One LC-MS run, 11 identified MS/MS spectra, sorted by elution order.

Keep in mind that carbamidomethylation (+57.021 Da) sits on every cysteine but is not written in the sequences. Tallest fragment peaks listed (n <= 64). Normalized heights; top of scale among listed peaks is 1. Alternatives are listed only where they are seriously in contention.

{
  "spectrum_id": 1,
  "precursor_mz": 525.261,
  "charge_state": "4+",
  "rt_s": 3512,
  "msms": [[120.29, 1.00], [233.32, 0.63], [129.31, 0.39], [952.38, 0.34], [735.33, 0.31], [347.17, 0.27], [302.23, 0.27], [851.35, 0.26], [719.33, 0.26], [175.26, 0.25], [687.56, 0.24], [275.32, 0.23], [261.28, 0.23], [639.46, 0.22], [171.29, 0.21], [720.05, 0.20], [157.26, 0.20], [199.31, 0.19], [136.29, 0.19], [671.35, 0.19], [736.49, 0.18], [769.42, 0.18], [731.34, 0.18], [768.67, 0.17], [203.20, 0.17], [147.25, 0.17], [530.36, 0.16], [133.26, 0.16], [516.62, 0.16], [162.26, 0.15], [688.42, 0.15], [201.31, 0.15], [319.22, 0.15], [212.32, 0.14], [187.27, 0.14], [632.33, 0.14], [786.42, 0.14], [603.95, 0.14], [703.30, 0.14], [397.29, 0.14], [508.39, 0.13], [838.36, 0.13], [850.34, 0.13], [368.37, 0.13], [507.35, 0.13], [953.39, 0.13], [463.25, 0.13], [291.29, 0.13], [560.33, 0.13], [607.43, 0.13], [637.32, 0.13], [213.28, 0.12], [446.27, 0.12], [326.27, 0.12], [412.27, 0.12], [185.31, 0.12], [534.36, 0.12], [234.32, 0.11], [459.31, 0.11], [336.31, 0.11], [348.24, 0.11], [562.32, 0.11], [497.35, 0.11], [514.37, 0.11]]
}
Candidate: FLSDVVCADLKDPTM[+15.9949]DKK - high, 99%
Mods: oxidation on M15 | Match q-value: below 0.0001 | Observed mass: 2097.015 Da
Fragment ions: 147.25 [y1 +K], 275.32 [y2 +K], 735.33 [y6], 850.34 [y7 +D], 603.95 [y10²⁺ +DLK], 639.46 [y11²⁺ +A], 719.33 [y12²⁺ +C], 261.28 [b2 +FL], 463.25 [b4 +SD], 562.32 [b5 +V], 129.31 [y1-H2O], 233.32 [a2], 120.29 [imm F], 736.49 [y6+i]

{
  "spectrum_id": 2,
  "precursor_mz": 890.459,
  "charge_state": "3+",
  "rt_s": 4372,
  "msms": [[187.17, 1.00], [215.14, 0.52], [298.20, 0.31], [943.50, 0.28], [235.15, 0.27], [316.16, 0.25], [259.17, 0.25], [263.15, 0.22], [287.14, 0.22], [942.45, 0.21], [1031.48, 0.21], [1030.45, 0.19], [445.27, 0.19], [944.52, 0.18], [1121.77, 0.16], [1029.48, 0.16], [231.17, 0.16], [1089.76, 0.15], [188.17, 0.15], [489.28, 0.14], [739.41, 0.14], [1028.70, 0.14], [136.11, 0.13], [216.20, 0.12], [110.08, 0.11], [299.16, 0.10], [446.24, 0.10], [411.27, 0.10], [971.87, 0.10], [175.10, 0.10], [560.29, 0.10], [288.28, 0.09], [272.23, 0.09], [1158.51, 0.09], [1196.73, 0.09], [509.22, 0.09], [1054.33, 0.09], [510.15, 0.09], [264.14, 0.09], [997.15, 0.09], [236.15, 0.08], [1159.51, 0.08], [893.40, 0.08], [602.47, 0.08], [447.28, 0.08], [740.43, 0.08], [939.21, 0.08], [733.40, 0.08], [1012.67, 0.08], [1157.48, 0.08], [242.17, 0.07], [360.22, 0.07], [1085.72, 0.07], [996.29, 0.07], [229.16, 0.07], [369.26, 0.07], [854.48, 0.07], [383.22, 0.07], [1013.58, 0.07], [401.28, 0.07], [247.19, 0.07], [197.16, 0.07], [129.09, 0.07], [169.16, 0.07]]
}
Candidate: TLTIADNGVGM[+15.9949]NRDEVIDHLGTIAK - fairly high, 90%
Mods: oxidation on M11 | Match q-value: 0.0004 | Observed mass: 2668.355 Da
Fragment ions: 489.28 [y5], 739.41 [y7 +HL], 854.48 [y8 +D], 893.40 [y16²⁺], 1085.72 [y20²⁺], 215.14 [b2 +TL], 316.16 [b3 +T], 129.09 [y1-H2O], 197.16 [b2-H2O], 298.20 [b3-H2O], 411.27 [b4-H2O], 187.17 [a2], 401.28 [a4], 602.47 [b12²⁺ or y6], 942.45 [b10 or y17²⁺], 110.08 [imm H], 740.43 [y7+i]

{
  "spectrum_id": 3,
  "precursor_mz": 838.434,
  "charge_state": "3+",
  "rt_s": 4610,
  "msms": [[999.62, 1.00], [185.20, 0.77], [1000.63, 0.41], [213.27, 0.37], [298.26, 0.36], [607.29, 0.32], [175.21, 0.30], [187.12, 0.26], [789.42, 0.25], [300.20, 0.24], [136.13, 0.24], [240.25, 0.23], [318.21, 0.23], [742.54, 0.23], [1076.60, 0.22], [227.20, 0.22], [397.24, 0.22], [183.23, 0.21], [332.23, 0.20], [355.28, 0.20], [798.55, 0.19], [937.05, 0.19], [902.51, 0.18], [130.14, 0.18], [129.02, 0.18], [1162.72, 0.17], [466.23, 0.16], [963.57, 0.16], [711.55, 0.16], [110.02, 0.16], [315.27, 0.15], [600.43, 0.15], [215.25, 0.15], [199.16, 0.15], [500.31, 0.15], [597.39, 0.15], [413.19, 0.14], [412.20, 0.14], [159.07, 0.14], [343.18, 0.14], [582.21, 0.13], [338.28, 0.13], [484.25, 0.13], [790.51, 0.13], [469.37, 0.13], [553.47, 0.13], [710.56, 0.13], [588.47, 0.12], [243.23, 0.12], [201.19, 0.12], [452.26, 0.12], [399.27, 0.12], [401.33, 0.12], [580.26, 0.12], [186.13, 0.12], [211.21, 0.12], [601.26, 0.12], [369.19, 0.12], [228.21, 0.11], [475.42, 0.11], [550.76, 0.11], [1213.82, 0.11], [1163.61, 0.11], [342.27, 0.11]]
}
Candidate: LVEQGNPEAVSVQYPLSNLHYR - high, 99%
Mods: none | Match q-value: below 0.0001 | Observed mass: 2512.280 Da
Fragment ions: 175.21 [y1 +R], 338.28 [y2 +Y], 475.42 [y3 +H], 588.47 [y4 +L], 789.42 [y6 +SN], 902.51 [y7 +L], 999.62 [y8 +P], 500.31 [y8²⁺], 1162.72 [y9 +Y], 937.05 [y16²⁺], 213.27 [b2 +LV], 342.27 [b3 +E], 963.57 [b18²⁺], 185.20 [a2], 110.02 [imm H], 136.13 [imm Y], 790.51 [y6+i], 1000.63 [y8+i], 1163.61 [y9+i]

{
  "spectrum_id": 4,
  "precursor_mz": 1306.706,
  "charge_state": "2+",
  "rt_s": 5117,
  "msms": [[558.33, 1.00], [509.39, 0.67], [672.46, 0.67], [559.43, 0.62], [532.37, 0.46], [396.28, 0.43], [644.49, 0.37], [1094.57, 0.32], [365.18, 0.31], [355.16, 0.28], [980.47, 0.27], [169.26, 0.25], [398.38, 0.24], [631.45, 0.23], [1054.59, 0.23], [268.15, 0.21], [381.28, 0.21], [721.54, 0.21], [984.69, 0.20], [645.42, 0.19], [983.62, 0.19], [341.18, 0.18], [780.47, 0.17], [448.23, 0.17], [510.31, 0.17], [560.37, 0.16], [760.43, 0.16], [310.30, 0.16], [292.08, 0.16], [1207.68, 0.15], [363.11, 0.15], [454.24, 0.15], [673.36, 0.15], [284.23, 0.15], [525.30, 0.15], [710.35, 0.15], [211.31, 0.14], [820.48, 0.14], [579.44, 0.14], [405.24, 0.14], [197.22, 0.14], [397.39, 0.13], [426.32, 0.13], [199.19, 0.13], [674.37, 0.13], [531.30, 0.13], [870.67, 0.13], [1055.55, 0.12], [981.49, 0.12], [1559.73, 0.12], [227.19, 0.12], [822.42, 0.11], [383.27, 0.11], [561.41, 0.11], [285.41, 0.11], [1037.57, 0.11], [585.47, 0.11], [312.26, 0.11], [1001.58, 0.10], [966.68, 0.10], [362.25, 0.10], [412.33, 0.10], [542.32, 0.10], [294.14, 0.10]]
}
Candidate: LPVAQYPTIAPPAVTISATYPGADAK - fairly high, 90%
Mods: none | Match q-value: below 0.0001 | Observed mass: 2611.397 Da
Fragment ions: 558.33 [y6], 721.54 [y7 +Y], 822.42 [y8 +T], 980.47 [y10 +SA], 211.31 [b2 +LP], 310.30 [b3 +V], 381.28 [b4 +A], 509.39 [b5 +Q], 672.46 [b6 +Y], 870.67 [b8 +PT], 983.62 [b9 +I], 1054.59 [b10 +A], 966.68 [b9-NH3], 1037.57 [b10-NH3], 644.49 [a6], 510.31 [b5+i], 673.36 [b6+i], 981.49 [y10+i], 1055.55 [b10+i]

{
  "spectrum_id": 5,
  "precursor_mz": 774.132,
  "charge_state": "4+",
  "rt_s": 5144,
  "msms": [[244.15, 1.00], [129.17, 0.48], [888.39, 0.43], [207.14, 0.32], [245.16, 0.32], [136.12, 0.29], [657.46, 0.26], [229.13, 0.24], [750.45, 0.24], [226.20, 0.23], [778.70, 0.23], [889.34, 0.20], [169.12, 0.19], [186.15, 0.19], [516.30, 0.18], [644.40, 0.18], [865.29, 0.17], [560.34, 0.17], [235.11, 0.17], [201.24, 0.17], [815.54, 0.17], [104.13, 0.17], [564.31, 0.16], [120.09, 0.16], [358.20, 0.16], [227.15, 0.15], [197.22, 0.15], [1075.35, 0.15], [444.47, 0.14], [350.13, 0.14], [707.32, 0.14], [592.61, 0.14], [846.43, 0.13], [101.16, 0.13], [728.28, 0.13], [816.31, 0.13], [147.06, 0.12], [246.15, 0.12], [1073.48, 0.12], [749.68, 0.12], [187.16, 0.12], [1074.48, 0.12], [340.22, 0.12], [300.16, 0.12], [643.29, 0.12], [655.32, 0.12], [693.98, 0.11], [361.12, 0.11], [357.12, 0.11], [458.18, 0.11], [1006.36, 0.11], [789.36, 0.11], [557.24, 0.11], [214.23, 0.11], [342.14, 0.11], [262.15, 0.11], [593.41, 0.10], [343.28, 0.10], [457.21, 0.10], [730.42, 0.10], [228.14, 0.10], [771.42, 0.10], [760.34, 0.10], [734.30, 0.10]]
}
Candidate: SFDPM[+15.9949]ISETLVEVMNAEGPQLHTHAVPK - fairly high, 90% / SFDPMISETLVEVM[+15.9949]NAEGPQLHTHAVPK - very low, 5%
Mods: oxidation on M5 | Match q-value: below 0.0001 | Observed mass: 3092.499 Da
Fragment ions (first sequence): 147.06 [y1 +K], 244.15 [y2 +P], 789.36 [y7], 657.46 [y12²⁺], 815.54 [y15²⁺ +MNA], 865.29 [y16²⁺ +V], 235.11 [b2 +SF], 350.13 [b3 +D], 707.32 [b6 +PM[+15.9949]I], 129.17 [y1-H2O], 226.20 [y2-H2O], 771.42 [y7-H2O], 1006.36 [b9-H2O], 207.14 [a2], 104.13 [imm M], 120.09 [imm F]

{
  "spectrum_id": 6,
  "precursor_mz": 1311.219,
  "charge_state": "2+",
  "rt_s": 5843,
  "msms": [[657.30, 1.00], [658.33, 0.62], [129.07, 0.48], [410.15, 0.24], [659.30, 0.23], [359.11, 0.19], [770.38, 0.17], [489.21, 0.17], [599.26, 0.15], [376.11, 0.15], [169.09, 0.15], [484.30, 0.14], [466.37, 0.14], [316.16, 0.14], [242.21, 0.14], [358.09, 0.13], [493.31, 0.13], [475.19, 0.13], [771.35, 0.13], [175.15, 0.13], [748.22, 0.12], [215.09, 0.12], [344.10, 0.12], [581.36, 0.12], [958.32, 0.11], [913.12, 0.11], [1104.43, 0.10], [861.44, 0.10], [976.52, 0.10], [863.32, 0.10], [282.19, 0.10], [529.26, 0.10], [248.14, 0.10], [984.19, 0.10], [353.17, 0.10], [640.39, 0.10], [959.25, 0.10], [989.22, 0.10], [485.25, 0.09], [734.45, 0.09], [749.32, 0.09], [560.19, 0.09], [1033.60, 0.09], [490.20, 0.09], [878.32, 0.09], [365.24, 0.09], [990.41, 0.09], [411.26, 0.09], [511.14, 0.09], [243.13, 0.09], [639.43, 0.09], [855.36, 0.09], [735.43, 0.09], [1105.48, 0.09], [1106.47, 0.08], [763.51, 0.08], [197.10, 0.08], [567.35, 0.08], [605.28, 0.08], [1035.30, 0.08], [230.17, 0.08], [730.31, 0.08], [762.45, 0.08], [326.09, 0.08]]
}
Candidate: ELKLDYTLKPMDFSGIIPALQTK - high, 99%
Mods: none | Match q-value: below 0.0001 | Observed mass: 2620.423 Da
Fragment ions: 248.14 [y2 +TK], 376.11 [y3 +Q], 489.21 [y4 +L], 560.19 [y5 +A], 657.30 [y6 +P], 770.38 [y7 +I], 484.30 [b4], 599.26 [b5 +D], 762.45 [b6 +Y], 863.32 [b7 +T], 976.52 [b8 +L], 1104.43 [b9 +K], 129.07 [y1-H2O], 358.09 [y3-H2O], 359.11 [y3-NH3], 353.17 [b3-H2O], 215.09 [a2], 1105.48 [b9+i]

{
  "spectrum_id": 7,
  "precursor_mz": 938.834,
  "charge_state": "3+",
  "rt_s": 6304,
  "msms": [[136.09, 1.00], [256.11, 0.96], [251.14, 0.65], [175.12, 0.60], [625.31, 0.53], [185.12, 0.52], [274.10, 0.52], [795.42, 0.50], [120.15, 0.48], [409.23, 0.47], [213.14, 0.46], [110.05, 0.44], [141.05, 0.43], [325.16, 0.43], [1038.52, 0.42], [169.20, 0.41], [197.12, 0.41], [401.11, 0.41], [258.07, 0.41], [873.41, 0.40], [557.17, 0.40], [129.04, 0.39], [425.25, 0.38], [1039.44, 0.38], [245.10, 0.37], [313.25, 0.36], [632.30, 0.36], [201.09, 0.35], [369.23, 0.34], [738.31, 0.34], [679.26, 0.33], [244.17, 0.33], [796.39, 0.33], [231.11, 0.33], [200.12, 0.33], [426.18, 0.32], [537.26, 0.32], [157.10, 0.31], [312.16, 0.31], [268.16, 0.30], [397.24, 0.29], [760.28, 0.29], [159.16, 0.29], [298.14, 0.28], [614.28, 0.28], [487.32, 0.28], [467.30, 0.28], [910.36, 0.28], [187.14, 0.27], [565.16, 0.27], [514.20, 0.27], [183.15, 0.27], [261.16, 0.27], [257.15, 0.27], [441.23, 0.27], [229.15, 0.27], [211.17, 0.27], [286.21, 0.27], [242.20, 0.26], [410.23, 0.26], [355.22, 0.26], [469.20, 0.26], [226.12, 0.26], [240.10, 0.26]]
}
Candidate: QAILALGAPGTFMTQDVNIIQSQIER - fairly high, 90%
Mods: none | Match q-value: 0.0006 | Observed mass: 2813.480 Da
Fragment ions: 175.12 [y1 +R], 632.30 [y5], 760.28 [y6 +Q], 873.41 [y7 +I], 200.12 [b2 +QA], 313.25 [b3 +I], 738.31 [b8], 286.21 [y2-H2O], 614.28 [y5-H2O], 183.15 [b2-NH3], 157.10 [y1-H2O or b3²⁺], 120.15 [imm F]

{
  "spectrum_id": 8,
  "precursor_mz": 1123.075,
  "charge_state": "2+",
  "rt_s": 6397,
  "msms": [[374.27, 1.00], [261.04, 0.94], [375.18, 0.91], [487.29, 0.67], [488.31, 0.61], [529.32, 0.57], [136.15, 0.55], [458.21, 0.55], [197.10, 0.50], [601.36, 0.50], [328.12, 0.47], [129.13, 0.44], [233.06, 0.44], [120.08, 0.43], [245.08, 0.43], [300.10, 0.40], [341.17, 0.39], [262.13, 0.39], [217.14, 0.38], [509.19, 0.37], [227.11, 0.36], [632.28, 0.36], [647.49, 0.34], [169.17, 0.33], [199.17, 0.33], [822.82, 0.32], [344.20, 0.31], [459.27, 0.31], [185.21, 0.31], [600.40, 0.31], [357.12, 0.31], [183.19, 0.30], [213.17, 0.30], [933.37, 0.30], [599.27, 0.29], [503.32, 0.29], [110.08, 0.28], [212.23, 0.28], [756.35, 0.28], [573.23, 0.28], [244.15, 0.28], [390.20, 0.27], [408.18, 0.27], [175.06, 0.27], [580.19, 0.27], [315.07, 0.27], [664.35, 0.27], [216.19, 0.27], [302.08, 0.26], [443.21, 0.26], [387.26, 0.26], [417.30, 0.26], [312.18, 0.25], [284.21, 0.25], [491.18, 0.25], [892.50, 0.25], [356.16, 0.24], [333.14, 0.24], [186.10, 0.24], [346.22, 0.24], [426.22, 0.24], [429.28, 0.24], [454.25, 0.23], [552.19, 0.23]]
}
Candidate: YPFTAM[+15.9949]TGVNTLFNALLNNK - fairly high, 90%
Mods: oxidation on M6 | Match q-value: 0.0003 | Observed mass: 2244.135 Da
Fragment ions: 375.18 [y3 +NNK], 601.36 [y5 +LL], 933.37 [y8 +FNA], 408.18 [b3 +YPF], 509.19 [b4 +T], 580.19 [b5 +A], 244.15 [y2-NH3], 357.12 [y3-H2O], 390.20 [b3-H2O], 491.18 [b4-H2O], 233.06 [a2], 552.19 [a5], 261.04 [y2 or b2], 120.08 [imm F]

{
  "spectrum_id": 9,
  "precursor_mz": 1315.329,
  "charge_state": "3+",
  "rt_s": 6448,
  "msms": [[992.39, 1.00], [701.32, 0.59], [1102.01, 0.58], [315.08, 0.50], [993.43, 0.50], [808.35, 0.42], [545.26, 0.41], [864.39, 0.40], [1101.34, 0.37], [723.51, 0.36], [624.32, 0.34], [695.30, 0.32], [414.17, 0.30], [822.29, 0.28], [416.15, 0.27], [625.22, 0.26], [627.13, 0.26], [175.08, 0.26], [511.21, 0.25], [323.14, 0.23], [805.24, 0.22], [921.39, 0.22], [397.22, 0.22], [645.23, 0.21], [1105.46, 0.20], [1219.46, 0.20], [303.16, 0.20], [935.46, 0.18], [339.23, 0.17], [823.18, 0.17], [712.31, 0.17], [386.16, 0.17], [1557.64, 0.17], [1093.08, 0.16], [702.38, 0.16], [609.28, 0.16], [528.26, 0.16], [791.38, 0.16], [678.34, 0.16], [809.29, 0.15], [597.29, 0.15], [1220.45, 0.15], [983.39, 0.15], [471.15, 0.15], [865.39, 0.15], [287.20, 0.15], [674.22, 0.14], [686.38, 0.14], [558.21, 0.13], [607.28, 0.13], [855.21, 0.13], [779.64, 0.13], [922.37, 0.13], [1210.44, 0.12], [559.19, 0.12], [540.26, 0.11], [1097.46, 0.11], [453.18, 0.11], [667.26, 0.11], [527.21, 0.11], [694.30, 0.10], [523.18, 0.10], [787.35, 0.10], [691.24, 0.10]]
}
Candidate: YALDNNMPGLENLALIPGCVGSSPIQNIGAYGVELQR - fairly high, 90%
Mods: only the fixed ones | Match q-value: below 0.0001 | Observed mass: 3942.965 Da
Fragment ions: 175.08 [y1 +R], 303.16 [y2 +Q], 416.15 [y3 +L], 545.26 [y4 +E], 701.32 [y6 +GV], 864.39 [y7 +Y], 935.46 [y8 +A], 992.39 [y9 +G], 1105.46 [y10 +I], 1219.46 [y11 +N], 1557.64 [y14 +PIQ], 779.64 [y14²⁺], 1102.01 [y21²⁺], 691.24 [b6], 822.29 [b7 +M], 723.51 [b13²⁺], 527.21 [y4-H2O], 528.26 [y4-NH3], 805.24 [b7-NH3], 674.22 [b6-NH3 or y12²⁺], 702.38 [y6+i], 823.18 [b7+i], 865.39 [y7+i], 993.43 [y9+i], 1220.45 [y11+i]

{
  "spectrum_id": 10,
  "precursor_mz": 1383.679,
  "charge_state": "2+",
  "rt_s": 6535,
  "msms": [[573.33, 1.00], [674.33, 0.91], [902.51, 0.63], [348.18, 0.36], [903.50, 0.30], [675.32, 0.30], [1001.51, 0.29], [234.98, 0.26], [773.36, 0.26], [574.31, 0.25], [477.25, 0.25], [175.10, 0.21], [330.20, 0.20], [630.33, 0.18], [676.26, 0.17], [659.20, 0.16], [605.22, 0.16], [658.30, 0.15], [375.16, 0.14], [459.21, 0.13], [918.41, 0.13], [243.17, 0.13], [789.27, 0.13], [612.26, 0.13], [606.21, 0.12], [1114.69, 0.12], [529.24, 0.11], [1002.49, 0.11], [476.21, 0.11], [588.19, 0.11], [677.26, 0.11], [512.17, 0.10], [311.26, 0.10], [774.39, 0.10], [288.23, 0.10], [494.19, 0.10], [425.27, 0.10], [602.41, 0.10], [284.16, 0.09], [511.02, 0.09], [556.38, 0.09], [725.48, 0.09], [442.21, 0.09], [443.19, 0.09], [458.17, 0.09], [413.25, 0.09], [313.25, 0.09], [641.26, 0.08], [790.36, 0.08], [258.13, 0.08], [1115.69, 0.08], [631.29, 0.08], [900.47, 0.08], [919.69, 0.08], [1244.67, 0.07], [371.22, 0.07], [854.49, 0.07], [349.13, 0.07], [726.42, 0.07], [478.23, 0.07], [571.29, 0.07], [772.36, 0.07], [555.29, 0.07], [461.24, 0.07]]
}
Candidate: M[+15.9949]SLEQALEFIDDDELVEVTPTSIR - high, 99%
Mods: oxidation on M1 | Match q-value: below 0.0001 | Observed mass: 2765.343 Da
Fragment ions: 175.10 [y1 +R], 288.23 [y2 +I], 375.16 [y3 +S], 476.21 [y4 +T], 573.33 [y5 +P], 674.33 [y6 +T], 773.36 [y7 +V], 902.51 [y8 +E], 1001.51 [y9 +V], 1114.69 [y10 +L], 234.98 [b2 +M[+15.9949]S], 348.18 [b3 +L], 477.25 [b4 +E], 605.22 [b5 +Q], 676.26 [b6 +A], 789.27 [b7 +L], 918.41 [b8 +E], 555.29 [y5-H2O], 330.20 [b3-H2O], 588.19 [b5-NH3], 658.30 [b6-H2O], 659.20 [b6-NH3], 772.36 [b7-NH3], 900.47 [b8-H2O], 459.21 [y4-NH3 or b4-H2O], 478.23 [b4+i], 574.31 [y5+i], 675.32 [y6+i], 774.39 [y7+i], 790.36 [b7+i], 903.50 [y8+i], 1002.49 [y9+i], 1115.69 [y10+i]

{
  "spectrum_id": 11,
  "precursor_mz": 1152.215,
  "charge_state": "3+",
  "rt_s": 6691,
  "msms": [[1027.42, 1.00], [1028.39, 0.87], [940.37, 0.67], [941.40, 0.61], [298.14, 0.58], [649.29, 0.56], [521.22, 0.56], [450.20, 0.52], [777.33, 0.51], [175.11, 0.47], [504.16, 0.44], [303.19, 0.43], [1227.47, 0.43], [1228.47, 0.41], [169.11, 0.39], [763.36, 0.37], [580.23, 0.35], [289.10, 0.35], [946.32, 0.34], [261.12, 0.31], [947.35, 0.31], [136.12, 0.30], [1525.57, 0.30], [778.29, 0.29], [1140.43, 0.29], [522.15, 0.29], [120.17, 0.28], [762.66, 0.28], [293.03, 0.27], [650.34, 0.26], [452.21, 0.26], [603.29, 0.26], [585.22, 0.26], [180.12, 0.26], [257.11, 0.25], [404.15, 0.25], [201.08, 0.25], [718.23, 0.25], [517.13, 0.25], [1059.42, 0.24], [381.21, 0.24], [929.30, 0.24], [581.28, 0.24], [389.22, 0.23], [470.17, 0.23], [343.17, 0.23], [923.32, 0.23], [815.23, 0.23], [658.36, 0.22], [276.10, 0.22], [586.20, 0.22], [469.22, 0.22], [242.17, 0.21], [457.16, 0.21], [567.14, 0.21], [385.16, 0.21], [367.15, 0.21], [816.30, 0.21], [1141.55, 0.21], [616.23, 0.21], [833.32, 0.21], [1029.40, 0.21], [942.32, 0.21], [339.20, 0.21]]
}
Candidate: LM[+15.9949]NEVDDLLQQVLDCQPAESLSYQQAFQR - high, 99%
Mods: oxidation on M2 | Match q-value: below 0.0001 | Observed mass: 3453.623 Da
Fragment ions: 175.11 [y1 +R], 303.19 [y2 +Q], 450.20 [y3 +F], 521.22 [y4 +A], 649.29 [y5 +Q], 777.33 [y6 +Q], 389.22 [y6²⁺], 940.37 [y7 +Y], 1027.42 [y8 +S], 1140.43 [y9 +L], 1227.47 [y10 +S], 763.36 [y13²⁺ +PAE], 504.16 [b4], 603.29 [b5 +V], 718.23 [b6 +D], 833.32 [b7 +D], 946.32 [b8 +L], 1059.42 [b9 +L], 658.36 [b11²⁺ +QQ], 923.32 [y7-NH3], 585.22 [b5-H2O], 815.23 [b7-H2O], 929.30 [b8-NH3], 261.12 [b2 or y4²⁺], 136.12 [imm Y], 650.34 [y5+i], 778.29 [y6+i], 1141.55 [y9+i], 1228.47 [y10+i]

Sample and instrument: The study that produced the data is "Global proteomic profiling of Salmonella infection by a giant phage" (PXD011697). Organism: Salmonella phage SPN3US. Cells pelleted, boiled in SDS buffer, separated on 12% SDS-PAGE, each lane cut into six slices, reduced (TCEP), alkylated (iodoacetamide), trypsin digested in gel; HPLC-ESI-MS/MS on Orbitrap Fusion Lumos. The sample: material: cells; medium: M9CA medium with glucose. Protease for the digest: trypsin. Instrument | Orbitrap Fusion Lumos. Fragment m/z values are accurate only to about 0.5.